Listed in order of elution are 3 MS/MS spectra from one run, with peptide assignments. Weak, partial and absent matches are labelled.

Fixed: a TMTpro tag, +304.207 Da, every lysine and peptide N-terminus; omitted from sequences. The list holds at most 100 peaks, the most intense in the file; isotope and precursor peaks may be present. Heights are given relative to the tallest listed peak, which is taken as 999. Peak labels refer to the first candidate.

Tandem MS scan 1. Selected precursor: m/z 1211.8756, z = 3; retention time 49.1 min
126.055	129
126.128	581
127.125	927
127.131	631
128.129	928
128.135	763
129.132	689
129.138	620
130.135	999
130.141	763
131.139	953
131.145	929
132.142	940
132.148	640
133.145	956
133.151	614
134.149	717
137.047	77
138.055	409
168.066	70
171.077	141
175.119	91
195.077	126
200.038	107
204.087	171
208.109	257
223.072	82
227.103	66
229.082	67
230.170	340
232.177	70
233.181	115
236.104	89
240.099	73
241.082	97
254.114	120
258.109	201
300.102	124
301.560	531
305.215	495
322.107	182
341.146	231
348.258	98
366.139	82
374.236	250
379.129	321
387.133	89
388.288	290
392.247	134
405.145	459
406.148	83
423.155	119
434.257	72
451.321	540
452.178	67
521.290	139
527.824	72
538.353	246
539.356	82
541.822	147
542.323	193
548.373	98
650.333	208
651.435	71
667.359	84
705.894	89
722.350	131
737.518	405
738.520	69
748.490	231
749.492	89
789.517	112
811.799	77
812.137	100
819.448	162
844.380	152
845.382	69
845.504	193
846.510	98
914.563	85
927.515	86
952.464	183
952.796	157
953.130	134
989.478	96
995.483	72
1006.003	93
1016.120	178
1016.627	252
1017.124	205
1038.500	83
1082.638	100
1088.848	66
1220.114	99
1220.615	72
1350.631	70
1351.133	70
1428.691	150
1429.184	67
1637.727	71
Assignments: tag reporter 126.128 | tag reporter 127.125 | tag reporter 127.131 | tag reporter 128.129 | tag reporter 128.135 | tag reporter 129.132 | tag reporter 129.138 | tag reporter 130.135 | tag reporter 130.141 | tag reporter 131.139 | tag reporter 131.145 | tag reporter 132.142 | tag reporter 132.148 | tag reporter 133.145 | tag reporter 133.151 | tag reporter 134.149 | cleaved tag 305.215 | y3-H3PO4+ 322.107 | b1+ 392.247 | y4-H3PO4+ 423.155 | b2+ 521.290 | b4++ 541.822 | b4++ iso1 542.323 | b3+ 650.333 | b9++ 819.448 | b12++ 1006.003 | b4+ 1082.638
Putative IDs:
- SEEKPETVEEEDRAAEATEDQETS[Phospho]M[Oxidation]S picked at isotope +2 - toss-up, 60%
- SEEKPETVEEEDRAAEATEDQET[Phospho]SM[Oxidation]S picked at isotope +2 - long shot, 15%
- another sequence or form - long shot, 25%
Positional isomers that this scan does not fully resolve.

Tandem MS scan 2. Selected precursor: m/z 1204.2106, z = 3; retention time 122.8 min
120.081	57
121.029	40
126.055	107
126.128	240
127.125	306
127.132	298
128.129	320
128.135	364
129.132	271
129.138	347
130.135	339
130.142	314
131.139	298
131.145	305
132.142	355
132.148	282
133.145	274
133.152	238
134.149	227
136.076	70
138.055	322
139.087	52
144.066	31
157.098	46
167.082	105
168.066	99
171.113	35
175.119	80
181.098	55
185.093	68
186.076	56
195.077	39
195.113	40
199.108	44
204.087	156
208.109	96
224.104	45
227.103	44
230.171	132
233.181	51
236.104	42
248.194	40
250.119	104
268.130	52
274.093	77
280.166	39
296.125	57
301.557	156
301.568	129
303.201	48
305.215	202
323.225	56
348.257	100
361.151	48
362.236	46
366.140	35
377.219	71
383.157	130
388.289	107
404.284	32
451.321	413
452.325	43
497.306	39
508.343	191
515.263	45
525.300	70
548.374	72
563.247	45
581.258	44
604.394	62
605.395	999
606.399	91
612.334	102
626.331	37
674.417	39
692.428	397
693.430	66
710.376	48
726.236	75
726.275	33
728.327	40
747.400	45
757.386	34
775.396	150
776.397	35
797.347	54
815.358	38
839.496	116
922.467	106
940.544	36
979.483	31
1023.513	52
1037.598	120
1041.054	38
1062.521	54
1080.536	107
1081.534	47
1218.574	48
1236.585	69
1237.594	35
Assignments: imm(F) 120.081 | tag reporter 126.128 | tag reporter 127.125 | tag reporter 127.132 | tag reporter 128.129 | tag reporter 128.135 | tag reporter 129.132 | tag reporter 129.138 | tag reporter 130.135 | tag reporter 130.142 | tag reporter 131.139 | tag reporter 131.145 | tag reporter 132.142 | tag reporter 132.148 | tag reporter 133.145 | tag reporter 133.152 | tag reporter 134.149 | imm(Y) 136.076 | int PS-CO 157.098 | int PS-H2O 167.082 | int TP-CO 171.113 | int TP-H2O 181.098 | int PS 185.093 | int PP 195.113 | int TP 199.108 | y3++ 303.201 | cleaved tag 305.215 | b1+ 362.236 | y1+ 451.321 | y1+ iso1 452.325 | a2+ 497.306 | y2+ 508.343 | b2+ 525.300 | y3+ 605.395 | y3+ iso1 606.399 | b3+ 612.334 | y4-H2O+ 674.417 | y4+ 692.428 | y4+ iso1 693.430 | y11-H3PO4++ 710.376 | a4+ 747.400 | b4-H2O+ 757.386 | b4+ 775.396 | b4+ iso1 776.397 | y5+ 839.496 | b5+ 922.467 | y6+ 940.544 | b6+ 1023.513 | y7+ 1037.598 | b7-H2O+ 1062.521 | b7+ 1080.536 | b7+ iso1 1081.534 | b9-H3PO4+ 1236.585 | b9-H3PO4+ iso1 1237.594
Putative IDs:
- GYSYFTGSS[Phospho]PPLS[Phospho]PSTPS[Phospho]ESPTFSPGK - toss-up, 40%
- GYSYFTGSS[Phospho]PPLSPST[Phospho]PS[Phospho]ESPTFSPGK - long shot, 30%
- GYSYFTGSS[Phospho]PPLSPS[Phospho]TPS[Phospho]ESPTFSPGK - long shot, 10%
- GYSYFTGS[Phospho]SPPLS[Phospho]PSTPS[Phospho]ESPTFSPGK - long shot, 5%
Positional isomers that this scan does not fully resolve.
Taxon: Mus musculus

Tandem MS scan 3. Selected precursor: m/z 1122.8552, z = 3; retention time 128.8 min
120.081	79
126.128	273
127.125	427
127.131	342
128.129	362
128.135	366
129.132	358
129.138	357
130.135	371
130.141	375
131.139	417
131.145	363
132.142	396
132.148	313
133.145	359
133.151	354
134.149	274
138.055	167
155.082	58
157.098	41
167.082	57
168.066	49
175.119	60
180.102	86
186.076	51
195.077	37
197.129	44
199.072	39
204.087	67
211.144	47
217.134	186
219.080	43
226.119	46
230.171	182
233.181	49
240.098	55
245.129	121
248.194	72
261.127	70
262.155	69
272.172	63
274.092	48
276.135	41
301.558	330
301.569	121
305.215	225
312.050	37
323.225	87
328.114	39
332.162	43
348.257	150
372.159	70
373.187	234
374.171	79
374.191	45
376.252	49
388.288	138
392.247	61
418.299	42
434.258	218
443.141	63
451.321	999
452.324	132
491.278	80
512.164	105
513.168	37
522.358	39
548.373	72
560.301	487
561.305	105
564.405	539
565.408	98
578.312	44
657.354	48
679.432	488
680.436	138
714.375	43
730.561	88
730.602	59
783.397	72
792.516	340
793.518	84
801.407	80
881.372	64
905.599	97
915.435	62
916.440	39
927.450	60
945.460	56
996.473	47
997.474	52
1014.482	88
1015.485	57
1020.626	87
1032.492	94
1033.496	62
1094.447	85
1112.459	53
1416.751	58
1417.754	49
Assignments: imm(F) 120.081 | tag reporter 126.128 | tag reporter 127.125 | tag reporter 127.131 | tag reporter 128.129 | tag reporter 128.135 | tag reporter 129.132 | tag reporter 129.138 | tag reporter 130.135 | tag reporter 130.141 | tag reporter 131.139 | tag reporter 131.145 | tag reporter 132.142 | tag reporter 132.148 | tag reporter 133.145 | tag reporter 133.151 | tag reporter 134.149 | int PG 155.082 | int PF-CO 217.134 | int M[Oxidation]A 219.080 | int PF 245.129 | int LM[Oxidation] 261.127 | int FQ 276.135 | cleaved tag 305.215 | int SPF 332.162 | int PFQ 373.187 | int PFQ iso1 374.191 | b1+ 434.258 | y1+ 451.321 | y1+ iso1 452.324 | b2+ 491.278 | b3-H3PO4+ 560.301 | b3-H3PO4+ iso1 561.305 | y2+ 564.405 | y2+ iso1 565.408 | b4-H3PO4+ 657.354 | y3+ 679.432 | y3+ iso1 680.436 | b5-H3PO4+ 714.375 | y4+ 792.516 | y4+ iso1 793.518 | b6-H3PO4+ 801.407 | b6-H2O+ 881.372 | y5+ 905.599 | b8-H3PO4+ 945.460 | y6+ 1020.626 | b9-H3PO4+ 1032.492 | b9-H3PO4+ iso1 1033.496 | b9-H2O+ 1112.459
Putative IDs:
- EGS[Phospho]PGSGSSPFQLM[Oxidation]ASS[Phospho]EEDIIDLK picked at isotope +1 - long shot, 30%
- EGS[Phospho]PGSGSSPFQLM[Oxidation]AS[Phospho]SEEDIIDLK picked at isotope +1 - long shot, 30%
- EGS[Phospho]PGSGSS[Phospho]PFQLM[Oxidation]ASSEEDIIDLK picked at isotope +1 - long shot, 10%
- EGSPGS[Phospho]GSSPFQLM[Oxidation]ASS[Phospho]EEDIIDLK picked at isotope +1 - long shot, 10%
- another sequence or form - long shot, 20%
Positional isomers that this scan does not fully resolve.

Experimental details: The sample material stems from Mus musculus. Sample details: material: brain. Protein cleavage by trypsin. Precursors were fragmented using HCD; instrument: Q Exactive HF.